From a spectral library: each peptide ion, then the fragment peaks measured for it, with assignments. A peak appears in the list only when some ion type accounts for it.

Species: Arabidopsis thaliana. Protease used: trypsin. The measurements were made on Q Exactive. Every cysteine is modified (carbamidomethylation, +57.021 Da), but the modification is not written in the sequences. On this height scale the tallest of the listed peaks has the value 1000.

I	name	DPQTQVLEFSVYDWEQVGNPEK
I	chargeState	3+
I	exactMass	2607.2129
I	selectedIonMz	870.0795
# mass	rel_int	ion
199.108	157	PE-28 internal
212.104	91	NP internal
226.118	149	PQ internal
227.103	354	PE internal
258.145	100	y2-18
355.195	147	y3-18
373.208	1000	y3
442.195	291	b4
455.223	137	PQTQ internal
487.250	261	y4
544.273	681	y5
552.239	47	b5-18
554.294	197	PQTQV internal
570.251	349	b5
643.337	278	y6
669.322	918	b6
754.377	253	y7-17
782.402	486	b7
900.442	405	y8
911.445	489	b8
1058.518	143	b9
1086.519	254	y9
1127.540	210	b10-18
1201.546	315	y10
1364.608	319	y11
Certainty: high